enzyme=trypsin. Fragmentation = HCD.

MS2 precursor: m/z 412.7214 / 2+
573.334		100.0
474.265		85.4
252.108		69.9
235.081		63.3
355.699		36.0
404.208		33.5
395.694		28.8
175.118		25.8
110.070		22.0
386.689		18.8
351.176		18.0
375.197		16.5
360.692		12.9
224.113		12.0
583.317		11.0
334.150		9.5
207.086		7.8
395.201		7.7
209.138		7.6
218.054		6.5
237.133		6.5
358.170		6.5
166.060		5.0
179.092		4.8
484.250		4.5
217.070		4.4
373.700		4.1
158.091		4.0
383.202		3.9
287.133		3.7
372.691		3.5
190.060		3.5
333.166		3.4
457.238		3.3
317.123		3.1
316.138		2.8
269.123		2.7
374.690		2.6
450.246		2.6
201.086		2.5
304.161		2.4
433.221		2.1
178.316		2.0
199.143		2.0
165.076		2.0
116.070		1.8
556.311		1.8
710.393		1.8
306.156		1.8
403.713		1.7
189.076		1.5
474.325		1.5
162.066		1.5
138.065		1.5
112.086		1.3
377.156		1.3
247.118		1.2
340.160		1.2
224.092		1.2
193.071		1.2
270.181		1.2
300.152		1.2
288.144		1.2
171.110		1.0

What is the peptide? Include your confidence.
NHVVAER (prob. 99%)

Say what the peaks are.
573.334,y5
474.265,y4
252.108,b2
235.081,b2-NH3
355.699,y6++
404.208,precursor-NH3++
175.118,y1
110.070,imm(H)
351.176,b3
375.197,y3
224.113,a2
334.150,b3-NH3
209.138,int(HV-CO)
237.133,int(HV)
358.170,y3-NH3
158.091,y1-NH3
287.133,y2-NH3
333.166,b3-H2O
457.238,y4-NH3
450.246,b4
201.086,int(AE)
304.161,y2
433.221,b4-NH3
199.143,int(VV)
556.311,y5-NH3
710.393,y6
403.713,precursor-H2O++
112.086,imm(R-NH3)
270.181,int(VVA)
300.152,int(VAE)
171.110,int(VA)

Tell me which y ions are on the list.
y1, y2, y3, y4, y5 and y6.